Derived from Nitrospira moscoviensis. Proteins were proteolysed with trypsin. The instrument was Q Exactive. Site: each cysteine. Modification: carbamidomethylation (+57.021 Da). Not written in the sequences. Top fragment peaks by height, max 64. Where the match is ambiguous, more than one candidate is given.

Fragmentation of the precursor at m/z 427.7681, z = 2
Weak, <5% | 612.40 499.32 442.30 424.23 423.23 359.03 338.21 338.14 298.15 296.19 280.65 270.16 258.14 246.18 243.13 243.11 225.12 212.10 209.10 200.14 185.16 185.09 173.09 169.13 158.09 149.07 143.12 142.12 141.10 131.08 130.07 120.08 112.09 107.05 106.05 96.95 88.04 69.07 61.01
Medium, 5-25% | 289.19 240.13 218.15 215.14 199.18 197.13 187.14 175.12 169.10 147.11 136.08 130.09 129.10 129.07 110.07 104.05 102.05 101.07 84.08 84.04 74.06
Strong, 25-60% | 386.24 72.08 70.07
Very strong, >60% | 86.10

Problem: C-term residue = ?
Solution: K (lysine).

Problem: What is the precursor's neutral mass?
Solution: 853.522 Da [(m/z − 1.00728) × 2].

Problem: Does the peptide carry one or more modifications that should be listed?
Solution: No.

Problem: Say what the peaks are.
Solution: 70.07 is imm. P, 84.04 is imm. E-H2O, 84.08 is imm. K-NH3, 86.10 is imm. L/I, 102.05 is a1, 129.10 is y1-H2O, 130.09 is y1-NH3, 141.10 is internal-PA-CO, 147.11 is y1, 169.10 is internal-PA, 200.14 is y2-H2O, 215.14 is a2, 218.15 is y2, 225.12 is b2-H2O, 240.13 is internal-PAA, 243.13 is b2, 289.19 is y3, 338.21 is b3-H2O, 386.24 is y4, 499.32 is y5, 612.40 is y6

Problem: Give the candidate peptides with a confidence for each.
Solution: EILIPAAK
Conf.: secure, 99%

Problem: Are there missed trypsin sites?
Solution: The peptide contains none.

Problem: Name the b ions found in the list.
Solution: b2.

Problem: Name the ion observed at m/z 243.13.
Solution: The peak at m/z 243.13 belongs to b2, i.e. the first 2 residues (EI), charge 1+.